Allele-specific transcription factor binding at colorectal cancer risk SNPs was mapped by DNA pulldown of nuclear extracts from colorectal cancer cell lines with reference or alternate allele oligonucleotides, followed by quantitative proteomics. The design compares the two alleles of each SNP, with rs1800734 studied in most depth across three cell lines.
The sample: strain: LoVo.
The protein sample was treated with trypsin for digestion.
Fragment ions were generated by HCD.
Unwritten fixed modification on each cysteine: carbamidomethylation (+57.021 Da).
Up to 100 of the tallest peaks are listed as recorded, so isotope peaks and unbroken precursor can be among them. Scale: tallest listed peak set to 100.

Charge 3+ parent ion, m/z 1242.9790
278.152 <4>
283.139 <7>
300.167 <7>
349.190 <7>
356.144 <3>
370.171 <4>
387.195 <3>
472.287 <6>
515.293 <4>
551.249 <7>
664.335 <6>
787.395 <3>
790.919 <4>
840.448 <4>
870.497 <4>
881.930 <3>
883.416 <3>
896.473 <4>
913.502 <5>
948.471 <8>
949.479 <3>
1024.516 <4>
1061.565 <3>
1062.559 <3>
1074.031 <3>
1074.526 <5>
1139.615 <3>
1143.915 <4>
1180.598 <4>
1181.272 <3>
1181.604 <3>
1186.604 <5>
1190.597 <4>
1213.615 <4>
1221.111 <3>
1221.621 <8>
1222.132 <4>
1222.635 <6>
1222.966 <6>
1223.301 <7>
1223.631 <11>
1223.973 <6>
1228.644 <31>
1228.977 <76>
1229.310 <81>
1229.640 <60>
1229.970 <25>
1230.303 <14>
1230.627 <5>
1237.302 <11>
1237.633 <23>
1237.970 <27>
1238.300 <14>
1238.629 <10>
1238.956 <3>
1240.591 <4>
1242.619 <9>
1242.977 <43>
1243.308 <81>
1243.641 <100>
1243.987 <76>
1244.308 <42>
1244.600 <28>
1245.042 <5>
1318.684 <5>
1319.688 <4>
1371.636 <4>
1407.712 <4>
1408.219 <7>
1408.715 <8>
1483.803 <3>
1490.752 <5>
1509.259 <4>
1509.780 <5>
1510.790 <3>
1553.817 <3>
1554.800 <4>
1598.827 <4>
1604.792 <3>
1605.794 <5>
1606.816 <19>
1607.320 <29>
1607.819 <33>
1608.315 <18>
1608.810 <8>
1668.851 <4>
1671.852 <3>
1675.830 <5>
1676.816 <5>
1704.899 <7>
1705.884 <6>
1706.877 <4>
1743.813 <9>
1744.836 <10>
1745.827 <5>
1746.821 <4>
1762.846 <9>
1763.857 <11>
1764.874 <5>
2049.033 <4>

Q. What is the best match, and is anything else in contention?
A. [+43.0058]-KQSKPVTTPEEIAQVATISANGDKEIGNIISDAMK - confident, 99%

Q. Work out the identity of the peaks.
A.
- 278.15: y(2) +MK
- 349.19: y(3) +A
- 551.25: y(5) +SD
- 664.34: y(6) +I
- 948.47: y(9) +GNI
- 1061.57: y(10) +I
- 1190.60: y(11) +E
- 1318.68: y(12) +K
- 1490.75: y(14) +GD
- 1604.79: y(15) +N
- 1675.83: y(16) +A
- 1762.85: y(17) +S
- 881.93: y(17)^2
- 1024.52: y(20)^2 +ATI
- 1407.71: y(27)^2
- 1606.82: y(31)^2
- 300.17: b(2) +[+43.0058]-KQ
- 387.20: b(3) +S
- 515.29: b(4) +K
- 913.50: b(8)
- 1139.62: b(10) +PE
- 790.92: b(14)^2
- 840.45: b(15)^2 +V
- 1221.62: y(24)-17^2
- 283.14: b(2)-17
- 370.17: b(3)-17
- 896.47: b(8)-17
- 1237.30: parent-17^3
- 1242.98: parent^3
- 356.14: internal PEE
- 949.48: y(9) iso1
- 1062.56: y(10) iso1
- 1222.13: y(24)-17^2 iso1
- 1222.64: y(24)-17^2 iso2
- 1237.63: parent-17^3 iso1
- 1237.97: parent-17^3 iso2
- 1238.30: parent-17^3 iso3
- 1243.31: parent^3 iso1
- 1243.64: parent^3 iso2
- 1319.69: y(12) iso1
- 1408.22: y(27)^2 iso1
- 1408.72: y(27)^2 iso2
- 1605.79: y(15) iso1
- 1607.32: y(31)^2 iso1
- 1607.82: y(31)^2 iso2
- 1608.32: y(31)^2 iso3
- 1763.86: y(17) iso1
- 1764.87: y(17) iso2

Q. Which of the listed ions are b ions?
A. b2, b3, b4, b8, b10, b14 and b15.

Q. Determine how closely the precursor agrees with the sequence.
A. Error in ppm: +0.2 (calculated m/z 1242.9788).

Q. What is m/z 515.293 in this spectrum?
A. The peak at m/z 515.293 is b(4): the first 4 residues (KQSK), charge 1+.